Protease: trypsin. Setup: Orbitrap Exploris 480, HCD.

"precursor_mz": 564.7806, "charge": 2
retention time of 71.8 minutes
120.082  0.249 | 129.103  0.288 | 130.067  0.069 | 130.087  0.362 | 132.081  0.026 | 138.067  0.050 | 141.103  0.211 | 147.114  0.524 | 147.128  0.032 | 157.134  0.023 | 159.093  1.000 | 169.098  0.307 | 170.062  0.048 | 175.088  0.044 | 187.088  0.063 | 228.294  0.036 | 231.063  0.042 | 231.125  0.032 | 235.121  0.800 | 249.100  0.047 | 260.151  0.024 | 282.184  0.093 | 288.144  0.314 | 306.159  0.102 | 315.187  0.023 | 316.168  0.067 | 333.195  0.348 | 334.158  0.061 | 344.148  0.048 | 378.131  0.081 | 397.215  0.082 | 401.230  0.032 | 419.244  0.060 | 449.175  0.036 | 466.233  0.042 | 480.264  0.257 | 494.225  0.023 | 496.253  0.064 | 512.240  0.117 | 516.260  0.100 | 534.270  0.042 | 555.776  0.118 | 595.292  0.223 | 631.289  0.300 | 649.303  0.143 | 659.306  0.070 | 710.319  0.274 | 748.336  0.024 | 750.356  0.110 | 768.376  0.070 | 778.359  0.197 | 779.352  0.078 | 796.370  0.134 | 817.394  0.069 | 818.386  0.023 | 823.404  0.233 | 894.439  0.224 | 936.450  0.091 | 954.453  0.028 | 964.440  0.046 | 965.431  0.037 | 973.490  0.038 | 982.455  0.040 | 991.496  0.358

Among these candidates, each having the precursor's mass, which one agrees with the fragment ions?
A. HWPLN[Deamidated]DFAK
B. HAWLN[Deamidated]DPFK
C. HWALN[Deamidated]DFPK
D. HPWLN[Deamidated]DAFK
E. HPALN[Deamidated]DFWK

Option E: HPALN[Deamidated]DFWK. The b and y ions that match come to 5 for A, 4 for B, 4 for C, 7 for D and 16 for E.

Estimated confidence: 0.99
Fragment matches: 120.082 Imm-F | 129.103 y1-H2O+ | 130.087 y1-NH3+ | 141.103 int PA-CO | 147.114 y1+ | 159.093 Imm-W | 169.098 int PA | 231.063 int N[Deamidated]D | 235.121 b2+ | 282.184 int PAL | 288.144 b3-H2O+ | 306.159 b3+ | 315.187 y2-H2O+ | 316.168 y2-NH3+ | 333.195 y2+ | 334.158 int FW | 344.148 int LN[Deamidated]D | 378.131 int N[Deamidated]DF | 401.230 b4-H2O+ | 419.244 b4+ | 480.264 y3+ | 496.253 y8++ | 512.240 int PALN[Deamidated]D | 516.260 b5-H2O+ | 534.270 b5+ | 555.776 parent-H2O++ | 595.292 y4+ | 631.289 b6-H2O+ | 649.303 b6+ | 659.306 int PALN[Deamidated]DF | 710.319 y5+ | 768.376 a7+ | 778.359 b7-H2O+ | 796.370 b7+ | 823.404 y6+ | 894.439 y7+ | 954.453 a8+ | 964.440 b8-H2O+ | 965.431 b8-NH3+ | 973.490 y8-H2O+ | 982.455 b8+ | 991.496 y8+